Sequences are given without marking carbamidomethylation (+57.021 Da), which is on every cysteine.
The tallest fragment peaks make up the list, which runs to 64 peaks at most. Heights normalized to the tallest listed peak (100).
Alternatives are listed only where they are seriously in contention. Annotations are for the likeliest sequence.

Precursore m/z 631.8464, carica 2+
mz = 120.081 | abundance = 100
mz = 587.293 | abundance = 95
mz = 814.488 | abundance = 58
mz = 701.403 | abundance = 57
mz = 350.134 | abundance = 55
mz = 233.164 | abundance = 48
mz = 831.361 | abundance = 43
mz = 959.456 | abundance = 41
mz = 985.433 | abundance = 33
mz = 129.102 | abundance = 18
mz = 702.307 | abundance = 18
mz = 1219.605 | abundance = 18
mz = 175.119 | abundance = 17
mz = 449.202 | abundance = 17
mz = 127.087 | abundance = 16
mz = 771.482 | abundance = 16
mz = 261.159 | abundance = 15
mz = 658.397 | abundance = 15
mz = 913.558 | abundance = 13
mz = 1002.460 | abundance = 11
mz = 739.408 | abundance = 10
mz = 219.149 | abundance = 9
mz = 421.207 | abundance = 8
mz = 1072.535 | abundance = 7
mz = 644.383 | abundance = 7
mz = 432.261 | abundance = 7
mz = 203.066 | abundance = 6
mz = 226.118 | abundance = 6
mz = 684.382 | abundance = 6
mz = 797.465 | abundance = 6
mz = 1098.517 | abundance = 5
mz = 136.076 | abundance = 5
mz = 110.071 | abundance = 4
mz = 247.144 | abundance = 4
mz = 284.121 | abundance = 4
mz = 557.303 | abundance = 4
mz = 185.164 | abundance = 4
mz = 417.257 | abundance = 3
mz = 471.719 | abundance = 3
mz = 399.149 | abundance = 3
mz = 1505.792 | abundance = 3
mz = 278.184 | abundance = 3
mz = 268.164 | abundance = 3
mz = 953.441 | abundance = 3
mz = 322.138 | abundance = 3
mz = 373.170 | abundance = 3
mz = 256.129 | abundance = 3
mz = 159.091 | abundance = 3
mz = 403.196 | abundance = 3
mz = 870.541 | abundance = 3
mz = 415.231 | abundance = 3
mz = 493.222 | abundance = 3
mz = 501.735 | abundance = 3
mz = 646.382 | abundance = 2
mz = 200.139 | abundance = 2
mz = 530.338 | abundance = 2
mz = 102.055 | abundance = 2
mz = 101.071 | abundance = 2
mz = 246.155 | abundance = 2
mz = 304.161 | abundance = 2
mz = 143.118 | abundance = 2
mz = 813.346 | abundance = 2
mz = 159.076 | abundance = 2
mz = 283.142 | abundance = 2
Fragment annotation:
175.119 → y(1) +R
246.155 → y(2) +A
417.257 → y(3) +K[+43.0058]
530.338 → y(4) +I
644.383 → y(5) +N
701.403 → y(6) +G
814.488 → y(7) +I
913.558 → y(8) +V
203.066 → b(2) +SD
350.134 → b(3) +F
449.202 → b(4) +V
684.382 → y(6)-17
797.465 → y(7)-17
322.138 → a(3)
421.207 → a(4)
219.149 → FV-28 internal
247.144 → FV internal
120.081 → Imm-F
Matches:
  SDFVIGNIK[+43.0058]AR: 0.90
Modified residues: carbamylation on K9
Elemental formula: C55H91N17O17
Calculated mass: 1261.6779 Da
Precursor error: +0.3 ppm
Share of listed intensity explained: 43%
Bonds covered: 9 of 10
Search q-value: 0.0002
Organism: Pseudomonas aeruginosa
Precursor neutral mass: 1261.678 Da

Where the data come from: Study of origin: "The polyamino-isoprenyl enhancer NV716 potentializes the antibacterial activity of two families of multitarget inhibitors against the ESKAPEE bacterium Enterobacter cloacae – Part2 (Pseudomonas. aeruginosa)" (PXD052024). Species: Pseudomonas aeruginosa BWHPSA046. Target proteins of the cyclophostin/cyclipostin analog inhibitor probe CyC32yne were captured from a total lysate of Pseudomonas aeruginosa PAO1 by click-chemistry activity-based protein profiling. Probe-treated lysate was compared with a DMSO control lysate by label-free proteomics. Recorded for this sample: strain: PAO1; material: total cell lysate; extract: streptavidin enrichment of desthiobiotin-clicked proteins. The enzyme used for digestion was trypsin. Instrument of acquisition: Q Exactive Plus. These are deconvoluted peaks, so an ion of higher charge, the precursor included, can appear at its 1+ m/z.